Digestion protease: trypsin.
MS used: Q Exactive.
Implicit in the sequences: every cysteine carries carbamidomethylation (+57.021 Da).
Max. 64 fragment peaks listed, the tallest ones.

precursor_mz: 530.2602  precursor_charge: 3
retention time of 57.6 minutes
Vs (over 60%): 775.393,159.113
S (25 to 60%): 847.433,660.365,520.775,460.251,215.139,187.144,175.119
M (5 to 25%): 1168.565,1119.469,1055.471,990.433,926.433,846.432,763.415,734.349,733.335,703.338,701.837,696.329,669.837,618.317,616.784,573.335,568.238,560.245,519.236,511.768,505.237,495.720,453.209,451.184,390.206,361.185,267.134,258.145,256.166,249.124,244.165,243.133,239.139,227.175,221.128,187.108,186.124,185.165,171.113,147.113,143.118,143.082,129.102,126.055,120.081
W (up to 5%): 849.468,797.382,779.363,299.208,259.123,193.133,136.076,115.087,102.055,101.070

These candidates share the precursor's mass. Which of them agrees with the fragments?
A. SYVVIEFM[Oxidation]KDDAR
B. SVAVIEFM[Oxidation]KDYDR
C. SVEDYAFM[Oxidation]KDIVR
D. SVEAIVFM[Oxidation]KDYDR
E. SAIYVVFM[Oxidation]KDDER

Answer: B

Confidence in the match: secure, 99%
What each peak is:
m/z 159.113: a2+
m/z 175.119: y1+
m/z 187.108: b2+
m/z 669.837: y11-CH4SO++
m/z 701.837: y11++
m/z 1168.565: y9-CH4SO+
m/z 926.433: y7-CH4SO+
m/z 616.784: y9++
m/z 696.329: y5+
m/z 120.081: Imm-F
m/z 258.145: b3+
m/z 453.209: y3+
m/z 568.238: y4+
m/z 560.245: y8++
m/z 1119.469: y8+
m/z 990.433: y7+
m/z 495.720: y7++
m/z 136.076: Imm-Y
m/z 779.363: y6-CH4SO+
m/z 102.055: Imm-E